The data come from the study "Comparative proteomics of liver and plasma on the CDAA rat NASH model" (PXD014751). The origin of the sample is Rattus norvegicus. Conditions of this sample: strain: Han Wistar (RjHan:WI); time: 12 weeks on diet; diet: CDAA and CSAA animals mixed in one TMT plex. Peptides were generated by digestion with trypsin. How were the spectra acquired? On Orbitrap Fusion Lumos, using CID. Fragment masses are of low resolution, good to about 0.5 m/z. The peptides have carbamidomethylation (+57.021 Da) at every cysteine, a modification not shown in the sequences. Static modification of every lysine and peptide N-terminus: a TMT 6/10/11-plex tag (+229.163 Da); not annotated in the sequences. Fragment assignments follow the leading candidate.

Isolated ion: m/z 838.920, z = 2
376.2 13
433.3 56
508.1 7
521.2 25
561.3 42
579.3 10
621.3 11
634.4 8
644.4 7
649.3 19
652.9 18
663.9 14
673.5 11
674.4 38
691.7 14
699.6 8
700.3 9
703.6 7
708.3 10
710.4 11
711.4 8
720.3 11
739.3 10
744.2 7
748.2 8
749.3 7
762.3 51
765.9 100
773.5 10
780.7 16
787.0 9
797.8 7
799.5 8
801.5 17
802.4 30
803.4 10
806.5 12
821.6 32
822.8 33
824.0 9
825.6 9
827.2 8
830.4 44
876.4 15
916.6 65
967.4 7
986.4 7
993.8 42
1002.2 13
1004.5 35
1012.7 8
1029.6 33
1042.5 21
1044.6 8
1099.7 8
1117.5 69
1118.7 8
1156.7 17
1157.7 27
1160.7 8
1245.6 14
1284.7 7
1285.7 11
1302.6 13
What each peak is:
y4	521.2
y5 +L	634.4
y6 +Q	762.3
y7 +N	876.4
b5	801.5
b8 +NQL	1156.7
b9 +Q	1284.7
y3-NH3	376.2
y6-H2O	744.2
a4	644.4
a5	773.5
Suggested sequence: EVTLENQLQNME
Estimated probability: 70%